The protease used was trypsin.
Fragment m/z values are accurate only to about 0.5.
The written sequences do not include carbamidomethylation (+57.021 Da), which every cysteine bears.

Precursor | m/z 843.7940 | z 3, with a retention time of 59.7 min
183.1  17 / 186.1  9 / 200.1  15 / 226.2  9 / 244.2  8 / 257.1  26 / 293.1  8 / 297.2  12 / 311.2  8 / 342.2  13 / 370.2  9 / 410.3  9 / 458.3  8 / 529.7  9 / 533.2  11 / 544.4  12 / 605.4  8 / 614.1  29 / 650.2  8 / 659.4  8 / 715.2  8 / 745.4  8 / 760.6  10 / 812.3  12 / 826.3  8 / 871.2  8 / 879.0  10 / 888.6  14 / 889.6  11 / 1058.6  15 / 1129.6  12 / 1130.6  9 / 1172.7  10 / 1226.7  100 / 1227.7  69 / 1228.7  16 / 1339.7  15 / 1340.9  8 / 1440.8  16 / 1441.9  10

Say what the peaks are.
1226.7 y11; 1227.7 y11 M+1; 614.1 y11^2; 257.1 b3; 183.1 b2-NH3; 1440.8 y13; 1339.7 y12; 200.1 b2; 1058.6 y9; 888.6 y7; 342.2 a4; 1129.6 y10; 544.4 y4; 533.2 b5; 1172.7 b11-H2O; 760.6 y6; 1441.9 y13 M+1; 370.2 b4; 1130.6 y10 M+1; 659.4 y5; 1340.9 y12 M+1; 745.4 b7-H2O

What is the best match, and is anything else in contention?
AQGLYETINVTIPAGIQTDQKIR (firm, 99%)

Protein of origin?
DnaJ homolog subfamily A member 3, mitochondrial (Dnaja3, Q99M87), residues 365 to 387.

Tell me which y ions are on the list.
y4, y5, y6, y7, y9, y10, y11, y12 and y13.